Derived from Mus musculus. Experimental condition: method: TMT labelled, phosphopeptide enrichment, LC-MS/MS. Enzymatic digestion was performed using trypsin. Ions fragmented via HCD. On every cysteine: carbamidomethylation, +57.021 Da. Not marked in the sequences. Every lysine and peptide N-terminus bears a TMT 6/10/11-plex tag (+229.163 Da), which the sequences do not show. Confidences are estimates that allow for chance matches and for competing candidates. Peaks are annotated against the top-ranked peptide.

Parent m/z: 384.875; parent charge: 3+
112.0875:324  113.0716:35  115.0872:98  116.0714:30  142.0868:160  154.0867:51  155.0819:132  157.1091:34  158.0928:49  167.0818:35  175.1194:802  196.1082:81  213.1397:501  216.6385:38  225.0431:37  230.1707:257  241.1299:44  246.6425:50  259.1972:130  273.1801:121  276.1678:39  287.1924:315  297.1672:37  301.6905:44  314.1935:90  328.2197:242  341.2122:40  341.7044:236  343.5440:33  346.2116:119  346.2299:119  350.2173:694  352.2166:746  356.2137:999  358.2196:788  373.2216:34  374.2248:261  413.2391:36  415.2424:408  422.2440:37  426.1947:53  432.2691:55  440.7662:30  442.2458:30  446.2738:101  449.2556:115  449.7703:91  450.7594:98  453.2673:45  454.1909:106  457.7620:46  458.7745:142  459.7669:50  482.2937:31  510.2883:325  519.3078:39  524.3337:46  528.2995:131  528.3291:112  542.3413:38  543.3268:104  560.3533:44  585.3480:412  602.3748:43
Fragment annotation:
112.0875 R-NH3 immonium
155.0819 int(PG)
157.1091 y1-H2O+
158.0928 y1-NH3+
175.1194 y1+
216.6385 y3++
230.1707 tag ion
259.1972 a1+
273.1801 y4++
287.1924 b1+
301.6905 y5++
314.1935 y2-NH3+
341.2122 y6-H2O++
341.7044 y6-NH3++
350.2173 y6++
352.2166 precursor-H3PO4+++
356.2137 b2-H3PO4+
415.2424 y3-NH3+
426.1947 a2+
432.2691 y3+
440.7662 b7-H3PO4++
453.2673 b3-H3PO4+
454.1909 b2+
510.2883 b4-H3PO4+
528.3291 y4-NH3+
585.3480 y5-NH3+
602.3748 y5+
Putative IDs:
1. GS(+79.97)PGLTRR	very high, 99%
Mods: phosphorylation on S2 | Formula: C42[13C]4H83N15[15N]O16P | Theoretical neutral mass: 1151.6015 Da | Intensity explained: 63% | Protein match: PEX5-related protein (Pex5l, Q8C437) | Organism: Mus musculus | Precursor neutral mass: 1151.603 Da | Order not fixed by the main ion series: T6-R7